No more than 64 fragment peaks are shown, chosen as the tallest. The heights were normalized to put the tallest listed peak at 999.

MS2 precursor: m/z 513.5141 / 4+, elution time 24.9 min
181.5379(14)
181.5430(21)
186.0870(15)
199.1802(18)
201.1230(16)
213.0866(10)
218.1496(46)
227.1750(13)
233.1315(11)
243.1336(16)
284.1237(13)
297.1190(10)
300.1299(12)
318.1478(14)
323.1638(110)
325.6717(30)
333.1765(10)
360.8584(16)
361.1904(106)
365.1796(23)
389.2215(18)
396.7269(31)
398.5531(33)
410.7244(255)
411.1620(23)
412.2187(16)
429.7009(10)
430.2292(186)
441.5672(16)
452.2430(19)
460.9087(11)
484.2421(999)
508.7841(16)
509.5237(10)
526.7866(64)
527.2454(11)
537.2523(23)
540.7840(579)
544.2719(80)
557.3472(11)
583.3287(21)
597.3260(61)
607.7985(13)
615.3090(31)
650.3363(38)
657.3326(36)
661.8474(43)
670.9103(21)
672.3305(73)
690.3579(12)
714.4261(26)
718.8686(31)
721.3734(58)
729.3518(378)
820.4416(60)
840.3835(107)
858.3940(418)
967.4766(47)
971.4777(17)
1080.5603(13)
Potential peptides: {"NRHEIAVM(ox)LLEGGANPDAK": 0.99}
PTMs: oxidation on M8
Calculated monoisotopic mass: 2050.0266 Da
Matched intensity: 91%
Backbone bonds with an ion: 14 of 18
Organism: Homo sapiens
Observed mass: 2050.027 Da
Order not shown by the fragments: N1-E4, A18-K19
What each peak is: b8++ at 484.2421, b9++ at 540.7840, y9 at 858.3940, y8 at 729.3518, b7++ at 410.7244, y4 at 430.2292, b8+++ at 323.1638, y9-H2O at 840.3835, b6++ at 361.1904, y5 at 544.2719, y7 at 672.3305, b10++ at 597.3260, b7 at 820.4416, b6 at 721.3734, b8 at 967.4766, y2 at 218.1496, b11++ at 661.8474, b5 at 650.3363, b10+++ at 398.5531, y6 at 615.3090, b13++ at 718.8686, b5++ at 325.6717, y8++ at 365.1796, b4 at 537.2523, int. LL-CO at 199.1802, y10 at 971.4777, int. EI at 243.1336, b11+++ at 441.5672, y2-NH3 at 201.1230, y4-H2O at 412.2187, b9+++ at 360.8584, int. AN at 186.0870, int. AVM(ox) at 318.1478, b9 at 1080.5603, int. LL at 227.1750, int. PDA at 284.1237, b12++ at 690.3579, int. GGAN at 300.1299, y5-NH3 at 527.2454, int. PD at 213.0866, y3 at 333.1765, y9++ at 429.7009

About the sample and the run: The sample material stems from Homo sapiens. Cells crosslinked with SDA and UV, streptavidin pull-down, TEV elution, digestion; peptides fractionated by size exclusion (Superdex 30) then SCX; Orbitrap Eclipse, BoxCar acquisition, optional FAIMS. Enzyme: trypsin. These spectra were measured on Orbitrap Eclipse.